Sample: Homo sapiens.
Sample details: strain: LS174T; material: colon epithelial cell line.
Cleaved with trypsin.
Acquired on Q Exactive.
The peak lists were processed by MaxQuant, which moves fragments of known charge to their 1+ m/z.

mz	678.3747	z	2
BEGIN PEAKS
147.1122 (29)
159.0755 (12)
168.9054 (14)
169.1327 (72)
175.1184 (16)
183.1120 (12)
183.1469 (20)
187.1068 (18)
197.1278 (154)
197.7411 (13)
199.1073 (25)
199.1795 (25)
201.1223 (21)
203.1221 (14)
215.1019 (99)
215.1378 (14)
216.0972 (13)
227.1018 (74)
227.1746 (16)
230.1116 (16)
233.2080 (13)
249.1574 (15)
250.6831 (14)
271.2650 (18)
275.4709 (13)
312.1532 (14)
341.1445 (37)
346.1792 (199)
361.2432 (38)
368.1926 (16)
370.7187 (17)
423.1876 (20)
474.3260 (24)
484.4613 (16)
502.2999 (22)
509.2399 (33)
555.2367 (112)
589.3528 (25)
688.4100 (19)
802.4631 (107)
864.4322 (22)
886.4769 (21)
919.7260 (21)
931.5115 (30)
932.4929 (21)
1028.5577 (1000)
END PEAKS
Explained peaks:
147.1122	y1 +K
361.2432	y3 +TL
474.3260	y4 +I
589.3528	y5 +D
802.4631	y7 +NV
931.5115	y8 +E
1028.5577	y9 +P
215.1019	b2 +VD
187.1068	a2
197.1278	IT-H2O internal
199.1073	PE-CO internal
215.1378	IT internal
227.1018	PE internal
341.1445	PEN internal
555.2367	PENVD internal
Top candidate: VDIPENVDITLK
Chance of being right: 99%
Alternative assignments: none found
Chemical formula: C60H102N14O21
Calculated monoisotopic mass: 1354.7344 Da
Intensity explained: 70%
Cleavages seen: 8 of 11
Source protein: Large ribosomal subunit protein uL6 (RPL9, P32969)
Residues: 10-21
Cleavage: one end was not made by the enzyme